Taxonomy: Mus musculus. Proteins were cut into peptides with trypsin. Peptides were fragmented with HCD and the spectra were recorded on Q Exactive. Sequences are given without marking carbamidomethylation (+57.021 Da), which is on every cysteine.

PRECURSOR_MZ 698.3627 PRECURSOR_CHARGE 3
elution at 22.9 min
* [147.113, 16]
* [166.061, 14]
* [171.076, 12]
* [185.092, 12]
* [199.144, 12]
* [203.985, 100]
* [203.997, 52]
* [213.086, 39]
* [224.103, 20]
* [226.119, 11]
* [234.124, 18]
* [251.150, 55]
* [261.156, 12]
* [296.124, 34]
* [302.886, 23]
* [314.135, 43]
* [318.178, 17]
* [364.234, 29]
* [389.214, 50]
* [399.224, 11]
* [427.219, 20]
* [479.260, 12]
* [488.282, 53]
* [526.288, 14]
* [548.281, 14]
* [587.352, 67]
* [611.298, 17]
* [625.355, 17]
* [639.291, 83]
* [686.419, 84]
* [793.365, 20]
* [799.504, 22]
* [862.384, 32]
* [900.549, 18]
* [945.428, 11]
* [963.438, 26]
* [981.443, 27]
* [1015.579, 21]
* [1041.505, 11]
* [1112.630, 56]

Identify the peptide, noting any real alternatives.
IHLDCPGSTPDTIVVVAGNK
Certainty: confident, 99%

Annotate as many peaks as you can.
y1 at 147.113, internal PD-CO at 185.092, internal VV at 199.144, internal PD at 213.086, b2 at 251.150, y2 at 261.156, internal TPD-H2O at 296.124, internal TPD at 314.135, y3 at 318.178, b3 at 364.234, y4 at 389.214, internal PDTI at 427.219, b4 at 479.260, y5 at 488.282, internal PDTIV at 526.288, y6 at 587.352, a5 at 611.298, internal PDTIVV at 625.355, b5 at 639.291, y7 at 686.419, b7 at 793.365, y8 at 799.504, b8-H2O at 862.384, y9 at 900.549, b9-H2O at 963.438, b9 at 981.443, y10 at 1015.579, y11 at 1112.630

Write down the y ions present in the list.
y1, y2, y3, y4, y5, y6, y7, y8, y9, y10 and y11.

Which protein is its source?
Myosin-binding protein C, cardiac-type (Mybpc3, Q3UIK0), residues 651 to 670.

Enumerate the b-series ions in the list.
b2, b3, b4, b5, b7 and b9.